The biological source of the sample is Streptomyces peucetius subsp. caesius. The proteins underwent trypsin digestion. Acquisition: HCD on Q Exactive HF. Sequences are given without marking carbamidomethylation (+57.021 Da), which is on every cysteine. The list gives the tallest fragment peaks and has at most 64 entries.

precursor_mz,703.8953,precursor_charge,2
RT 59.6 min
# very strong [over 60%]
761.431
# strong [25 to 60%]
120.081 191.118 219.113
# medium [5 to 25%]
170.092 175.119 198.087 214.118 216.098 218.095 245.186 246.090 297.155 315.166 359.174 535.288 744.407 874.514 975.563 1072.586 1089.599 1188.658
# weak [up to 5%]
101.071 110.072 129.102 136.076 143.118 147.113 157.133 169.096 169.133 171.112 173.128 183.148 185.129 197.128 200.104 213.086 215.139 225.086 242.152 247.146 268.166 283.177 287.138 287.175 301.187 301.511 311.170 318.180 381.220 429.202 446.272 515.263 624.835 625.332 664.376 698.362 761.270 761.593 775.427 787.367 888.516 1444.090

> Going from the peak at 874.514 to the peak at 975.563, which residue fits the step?
The separation is 101.049, consistent with threonine (T) at residue mass 101.048.

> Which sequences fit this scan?
AFVNTLPFATGIR, 0.99

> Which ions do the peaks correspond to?
120.081 (Imm-F) | 143.118 (internal GI-CO) | 171.112 (internal GI) | 175.119 (y1) | 191.118 (a2) | 197.128 (internal TL-H2O) | 198.087 (internal NT-H2O) | 214.118 (internal VN) | 215.139 (internal TL) | 216.098 (internal NT) | 219.113 (b2) | 247.146 (internal FV) | 297.155 (internal VNT-H2O) | 315.166 (internal VNT) | 318.180 (b3) | 381.220 (y7++) | 446.272 (y4) | 515.263 (b5-H2O) | 664.376 (y6) | 744.407 (y7-NH3) | 761.431 (y7) | 874.514 (y8) | 975.563 (y9) | 1072.586 (y10-NH3) | 1089.599 (y10)

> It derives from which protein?
PrgI family protein (OGH68_17170, A0ABY6I874), residues 505 to 517.

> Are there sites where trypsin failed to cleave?
Zero.

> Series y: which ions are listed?
y1, y4, y6, y7, y8, y9 and y10.